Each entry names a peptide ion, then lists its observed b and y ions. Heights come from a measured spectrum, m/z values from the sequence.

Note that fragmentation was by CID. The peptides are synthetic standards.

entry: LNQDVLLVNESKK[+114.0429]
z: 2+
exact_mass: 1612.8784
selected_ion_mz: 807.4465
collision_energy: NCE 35
peak_list:
  261.16: 11  # y1
  356.19: 5  # b3
  389.25: 9  # y2
  471.22: 10  # b4
  476.28: 20  # y3
  522.81: 1  # y8^2
  570.29: 19  # b5
  572.34: 2  # y9^2
  605.33: 14  # y4
  629.85: 7  # y10^2
  677.37: 2  # b12^2
  683.37: 22  # b6
  693.88: 13  # y11^2
  719.37: 100  # y5
  750.90: 50  # y12^2
  796.46: 13  # b7
  818.44: 59  # y6
  895.52: 23  # b8
  931.52: 67  # y7
  1009.57: 5  # b9
  1044.60: 60  # y8
  1138.61: 9  # b10
  1143.67: 15  # y9
  1225.64: 4  # b11
  1258.70: 15  # y10
  1353.74: 11  # b12
  1386.76: 3  # y11

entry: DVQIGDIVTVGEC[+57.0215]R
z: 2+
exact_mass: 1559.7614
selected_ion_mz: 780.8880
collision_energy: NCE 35
peak_list:
  335.15: 14  # y2
  343.16: 14  # b3
  456.25: 10  # b4
  464.19: 15  # y3
  467.24: 2  # y8^2
  513.27: 5  # b5
  521.21: 100  # y4
  524.76: 4  # y9^2
  553.27: 3  # y10^2
  609.81: 13  # y11^2
  620.28: 23  # y5
  628.29: 10  # b6
  673.84: 20  # y12^2
  721.33: 55  # y6
  723.37: 9  # y13^2
  741.38: 27  # b7
  820.40: 36  # y7
  840.45: 36  # b8
  933.48: 12  # y8
  941.49: 20  # b9
  1040.56: 26  # b10
  1048.51: 12  # y9
  1097.58: 10  # b11
  1105.53: 27  # y10
  1218.61: 13  # y11
  1226.63: 3  # b12
  1386.66: 2  # b13

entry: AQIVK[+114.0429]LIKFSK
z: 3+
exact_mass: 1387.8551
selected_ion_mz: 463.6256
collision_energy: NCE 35
peak_list:
  200.10: 10  # b2
  313.19: 2  # b3
  489.31: 4  # y7^2
  538.84: 19  # y8^2
  595.39: 100  # y9^2
  659.42: 2  # y10^2

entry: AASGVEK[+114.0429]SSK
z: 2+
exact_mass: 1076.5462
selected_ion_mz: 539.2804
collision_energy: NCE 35
peak_list:
  230.11: 3  # b3
  234.14: 3  # y2
  287.14: 2  # b4
  321.18: 10  # y3
  386.20: 10  # b5
  396.22: 4  # y6^2
  424.73: 4  # y7^2
  468.24: 100  # y8^2
  503.76: 15  # y9^2
  515.25: 5  # b6
  563.31: 14  # y4
  692.36: 39  # y5
  757.38: 8  # b7
  791.43: 7  # y6
  844.42: 3  # b8
  848.45: 14  # y7
  931.45: 4  # b9
  935.48: 13  # y8

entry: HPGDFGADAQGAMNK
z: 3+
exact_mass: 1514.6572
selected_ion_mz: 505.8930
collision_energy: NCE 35
peak_list:
  147.11: 1  # y1
  232.12: 2  # y4^2
  235.12: 3  # b2
  260.63: 2  # y5^2
  261.16: 13  # y2
  306.13: 2  # b6^2
  324.66: 9  # y6^2
  341.65: 16  # b7^2
  360.18: 12  # y7^2
  392.20: 23  # y3
  399.16: 17  # b8^2
  407.17: 3  # b4
  417.69: 15  # y8^2
  434.68: 88  # b9^2
  453.21: 3  # y9^2
  463.23: 13  # y4
  481.72: 7  # y10^2
  498.71: 52  # b10^2
  520.25: 100  # y5
  527.22: 23  # b11^2
  554.24: 17  # b5
  555.26: 5  # y11^2
  562.74: 44  # b12^2
  611.26: 17  # b6
  612.77: 5  # y12^2
  628.26: 32  # b13^2
  641.28: 1  # y13^2
  648.31: 44  # y6
  682.29: 25  # b7
  685.28: 26  # b14^2
  689.81: 3  # y14^2
  719.35: 9  # y7
  797.32: 37  # b8
  834.38: 6  # y8
  868.36: 11  # b9

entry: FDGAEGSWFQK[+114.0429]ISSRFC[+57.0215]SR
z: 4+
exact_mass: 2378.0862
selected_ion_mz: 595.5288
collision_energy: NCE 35
peak_list:
  242.46: 2  # y5^3
  263.10: 6  # b2
  285.13: 2  # y4^2
  320.12: 2  # b3
  363.18: 1  # y5^2
  391.16: 2  # b4
  406.70: 4  # y6^2
  418.88: 1  # y9^3
  422.18: 1  # y3
  450.21: 7  # y7^2
  461.57: 3  # y10^3
  506.75: 5  # y8^2
  510.59: 10  # y11^3
  520.20: 5  # b5
  569.25: 4  # y4
  572.62: 3  # y12^3
  601.63: 2  # y13^3
  627.82: 8  # y9^2
  653.31: 1  # b16^3
  664.26: 19  # b7
  684.30: 1  # b11^2
  687.33: 4  # y16^3
  691.85: 36  # y10^2
  706.65: 100  # b17^3
  740.85: 1  # b12^2
  744.68: 34  # y18^3
  765.39: 33  # y11^2
  784.36: 2  # b13^2
  827.88: 2  # b14^2
  850.34: 2  # b8
  858.43: 5  # y12^2
  899.42: 1  # y7
  901.94: 1  # y13^2
  930.45: 8  # y14^2
  994.97: 1  # y15^2
  1059.00: 1  # y17^2
  1059.48: 2  # b17^2

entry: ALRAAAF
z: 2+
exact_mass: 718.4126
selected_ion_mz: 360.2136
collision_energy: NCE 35
peak_list:
  166.09: 64  # y1
  185.13: 5  # b2
  237.12: 22  # y2
  277.67: 8  # b6^2
  324.70: 1  # y6^2
  341.23: 5  # b3
  379.20: 2  # y4
  412.27: 3  # b4
  483.30: 28  # b5
  535.30: 17  # y5
  554.34: 100  # b6

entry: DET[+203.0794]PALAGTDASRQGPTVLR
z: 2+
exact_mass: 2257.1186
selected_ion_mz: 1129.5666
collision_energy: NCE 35
peak_list:
  542.81: 10  # y10^2
  585.37: 1  # y5
  642.39: 4  # y6
  770.45: 5  # y7
  771.42: 1  # y15^2
  855.47: 2  # y17^2
  926.55: 4  # y8
  985.97: 3  # b18^2
  1007.53: 33  # y18^2
  1013.59: 2  # y9
  1042.51: 1  # b19^2
  1072.05: 100  # y19^2
  1084.62: 30  # y10
  1488.68: 2  # b13

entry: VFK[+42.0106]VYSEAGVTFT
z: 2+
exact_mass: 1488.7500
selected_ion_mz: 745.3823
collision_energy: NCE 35
peak_list:
  267.13: 4  # y2
  368.18: 24  # y3
  417.25: 16  # b3
  467.25: 4  # y4
  516.32: 18  # b4
  524.27: 7  # y5
  561.80: 5  # b10^2
  595.31: 18  # y6
  612.32: 8  # b11^2
  622.31: 7  # y11^2
  679.38: 43  # b5
  685.85: 9  # b12^2
  695.85: 3  # y12^2
  724.35: 11  # y7
  766.41: 4  # b6
  811.38: 25  # y8
  895.46: 15  # b7
  966.49: 15  # b8
  974.45: 22  # y9
  1023.51: 5  # b9
  1073.52: 11  # y10
  1122.58: 100  # b10
  1223.63: 19  # b11
  1243.62: 1  # y11

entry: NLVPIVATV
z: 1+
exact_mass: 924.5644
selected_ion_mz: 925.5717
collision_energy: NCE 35
peak_list:
  327.20: 7  # b3
  424.26: 1  # b4
  537.34: 7  # b5
  599.38: 100  # y6
  636.41: 20  # b6
  698.44: 7  # y7
  707.45: 25  # b7
  808.49: 22  # b8

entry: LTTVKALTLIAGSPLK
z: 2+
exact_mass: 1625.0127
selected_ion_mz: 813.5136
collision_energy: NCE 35
peak_list:
  316.19: 2  # b3
  357.25: 13  # y3
  414.76: 2  # b8^2
  415.26: 4  # b4
  444.28: 10  # y4
  501.30: 13  # y5
  527.85: 3  # b10^2
  543.35: 4  # b5
  572.34: 24  # y6
  606.39: 16  # y12^2
  614.39: 16  # b6
  655.92: 8  # y13^2
  683.92: 2  # b14^2
  685.42: 26  # y7
  706.45: 20  # y14^2
  727.47: 18  # b7
  740.46: 2  # b15^2
  756.97: 11  # y15^2
  798.51: 23  # y8
  828.52: 8  # b8
  899.56: 44  # y9
  941.60: 12  # b9
  1012.64: 51  # y10
  1054.69: 12  # b10
  1083.68: 100  # y11
  1125.72: 10  # b11
  1182.75: 9  # b12
  1211.77: 42  # y12
  1269.78: 11  # b13
  1310.84: 6  # y13
  1411.89: 3  # y14
  1479.91: 4  # b15